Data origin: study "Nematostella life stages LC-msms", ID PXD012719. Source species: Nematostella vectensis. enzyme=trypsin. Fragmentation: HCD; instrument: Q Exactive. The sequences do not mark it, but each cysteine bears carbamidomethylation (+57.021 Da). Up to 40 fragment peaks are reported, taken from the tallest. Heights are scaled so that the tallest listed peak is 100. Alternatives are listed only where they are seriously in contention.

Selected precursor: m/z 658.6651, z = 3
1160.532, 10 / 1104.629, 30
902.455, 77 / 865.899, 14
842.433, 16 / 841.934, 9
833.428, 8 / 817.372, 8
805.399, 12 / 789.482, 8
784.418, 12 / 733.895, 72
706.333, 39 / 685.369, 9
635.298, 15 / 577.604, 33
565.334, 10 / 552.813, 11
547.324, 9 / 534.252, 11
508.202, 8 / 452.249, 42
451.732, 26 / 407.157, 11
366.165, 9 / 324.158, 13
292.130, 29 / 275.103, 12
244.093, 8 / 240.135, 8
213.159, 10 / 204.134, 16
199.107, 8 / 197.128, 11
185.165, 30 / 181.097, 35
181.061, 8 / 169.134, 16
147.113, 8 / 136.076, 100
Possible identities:
- YQDTPPEKIPVATSQDGK [0.99]
Theoretical neutral mass: 1972.9742 Da
Precursor mass error: -0.4 ppm
Backbone bonds with an ion: 11 of 17
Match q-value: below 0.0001
Protein: Pirin (NEMVEDRAFT_v1g171009, A7SIR9)
Residues: 139-156
Residues the ladder does not order: Y1-Q2, P6-I9, S14-D16
Fragment ions:
1160.532, 10 = none / 1104.629, 30 = none
902.455, 77 = y_9 / 865.899, 14 = none
842.433, 16 = y_16++ isotope / 841.934, 9 = y_16++
833.428, 8 = y_16-NH3++ / 817.372, 8 = none
805.399, 12 = y_8 / 789.482, 8 = none
784.418, 12 = y_15++ / 733.895, 72 = y_14++
706.333, 39 = y_7 / 685.369, 9 = y_13++
635.298, 15 = y_6 / 577.604, 33 = none
565.334, 10 = internal-PPEKI / 552.813, 11 = none
547.324, 9 = none / 534.252, 11 = y_5
508.202, 8 = b_4 / 452.249, 42 = internal-PPEK
451.732, 26 = y_9++ / 407.157, 11 = b_3
366.165, 9 = none / 324.158, 13 = none
292.130, 29 = b_2 / 275.103, 12 = b_2-NH3
244.093, 8 = internal-QD / 240.135, 8 = none
213.159, 10 = none / 204.134, 16 = y_2
199.107, 8 = internal-TP / 197.128, 11 = internal-PV
185.165, 30 = none / 181.097, 35 = internal-TP-H2O
181.061, 8 = none / 169.134, 16 = internal-PV-CO
147.113, 8 = y_1 / 136.076, 100 = immonium Y